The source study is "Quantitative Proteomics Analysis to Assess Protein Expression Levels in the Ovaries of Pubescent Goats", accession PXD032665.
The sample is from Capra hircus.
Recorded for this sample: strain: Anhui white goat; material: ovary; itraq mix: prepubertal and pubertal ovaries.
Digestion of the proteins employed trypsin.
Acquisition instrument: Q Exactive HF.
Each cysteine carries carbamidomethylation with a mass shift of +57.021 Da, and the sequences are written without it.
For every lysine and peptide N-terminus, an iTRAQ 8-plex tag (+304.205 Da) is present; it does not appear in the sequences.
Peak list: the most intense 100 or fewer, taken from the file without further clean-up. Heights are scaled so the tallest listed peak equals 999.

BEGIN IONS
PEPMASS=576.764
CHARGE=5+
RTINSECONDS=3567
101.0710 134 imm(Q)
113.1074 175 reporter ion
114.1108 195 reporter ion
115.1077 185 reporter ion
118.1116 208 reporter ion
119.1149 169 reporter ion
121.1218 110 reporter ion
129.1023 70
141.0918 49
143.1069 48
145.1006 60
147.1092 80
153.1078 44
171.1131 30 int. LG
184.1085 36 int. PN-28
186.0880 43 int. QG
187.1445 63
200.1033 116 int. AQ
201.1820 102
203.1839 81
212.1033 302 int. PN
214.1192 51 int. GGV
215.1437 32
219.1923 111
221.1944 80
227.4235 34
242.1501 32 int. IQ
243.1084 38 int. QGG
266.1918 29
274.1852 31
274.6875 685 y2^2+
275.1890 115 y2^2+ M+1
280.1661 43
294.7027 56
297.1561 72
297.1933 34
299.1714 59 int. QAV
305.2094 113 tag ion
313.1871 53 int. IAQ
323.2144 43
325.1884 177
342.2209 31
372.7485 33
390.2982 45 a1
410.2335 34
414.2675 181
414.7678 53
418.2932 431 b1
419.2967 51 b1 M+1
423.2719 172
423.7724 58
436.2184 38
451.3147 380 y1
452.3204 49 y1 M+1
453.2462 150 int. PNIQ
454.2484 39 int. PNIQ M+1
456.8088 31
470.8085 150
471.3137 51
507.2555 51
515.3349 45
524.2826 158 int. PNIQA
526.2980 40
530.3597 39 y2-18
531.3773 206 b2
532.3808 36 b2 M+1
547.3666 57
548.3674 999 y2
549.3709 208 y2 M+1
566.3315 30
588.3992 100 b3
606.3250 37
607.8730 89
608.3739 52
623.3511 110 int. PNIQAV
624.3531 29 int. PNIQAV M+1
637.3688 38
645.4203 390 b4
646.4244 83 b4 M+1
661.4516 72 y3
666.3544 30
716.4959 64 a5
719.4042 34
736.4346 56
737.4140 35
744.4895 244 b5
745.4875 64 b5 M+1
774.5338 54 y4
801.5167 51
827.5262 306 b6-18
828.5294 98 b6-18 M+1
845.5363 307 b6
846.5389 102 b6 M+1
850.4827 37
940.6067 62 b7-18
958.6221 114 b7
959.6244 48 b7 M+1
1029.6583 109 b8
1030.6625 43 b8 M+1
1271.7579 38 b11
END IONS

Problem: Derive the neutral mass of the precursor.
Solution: The calculation (m/z − 1.00728) × 5 returns 2878.784 Da.

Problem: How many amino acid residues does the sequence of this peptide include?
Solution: A total of 23 residues.

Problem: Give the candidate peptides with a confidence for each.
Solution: LLGGVTIAQGGVLPNIQAVLLPK
Match confidence: 0.99

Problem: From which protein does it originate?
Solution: Histone H2A (H2AX, A0A452ECD2), residues 97 to 119; the same sequence is also encoded elsewhere (other genes: 3).